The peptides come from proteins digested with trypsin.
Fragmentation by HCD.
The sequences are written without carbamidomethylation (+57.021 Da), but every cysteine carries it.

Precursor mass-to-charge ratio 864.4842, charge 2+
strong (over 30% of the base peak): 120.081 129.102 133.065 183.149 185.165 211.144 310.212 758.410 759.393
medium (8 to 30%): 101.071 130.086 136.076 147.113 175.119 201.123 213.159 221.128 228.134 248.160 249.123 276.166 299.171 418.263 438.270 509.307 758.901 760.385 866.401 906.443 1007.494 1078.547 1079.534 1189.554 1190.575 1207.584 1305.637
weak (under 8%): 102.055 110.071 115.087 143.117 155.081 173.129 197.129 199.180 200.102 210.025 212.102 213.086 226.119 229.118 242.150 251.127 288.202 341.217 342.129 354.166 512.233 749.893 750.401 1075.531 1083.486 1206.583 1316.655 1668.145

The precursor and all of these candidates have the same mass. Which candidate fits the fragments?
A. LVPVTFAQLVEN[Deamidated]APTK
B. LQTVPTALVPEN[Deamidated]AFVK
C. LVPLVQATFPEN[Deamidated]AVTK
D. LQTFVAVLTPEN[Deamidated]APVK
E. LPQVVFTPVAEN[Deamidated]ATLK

LVPLVQATFPEN[Deamidated]AVTK, candidate C.

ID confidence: 0.99
Peak identities: y1 at 147.113 | y2 at 248.160 | y4 at 418.263 | y7 at 759.393 | y8 at 906.443 | y9 at 1007.494 | y10 at 1078.547 | y11 at 1206.583 | y14^2 at 758.410 | b2 at 213.159 | b3 at 310.212 | y1-H2O at 129.102 | y1-NH3 at 130.086 | y11-NH3 at 1189.554 | y14-NH3^2 at 749.893 | a2 at 185.165 | internal VQA at 299.171 | internal LVQ at 341.217 | internal PEN[Deamidated] at 342.129 | internal PLVQ at 438.270 | internal PLVQA at 509.307 | internal PEN[Deamidated]AV at 512.233 | imm Q at 101.071 | imm E at 102.055 | imm F at 120.081 | y14-NH3^2 M+1 at 750.401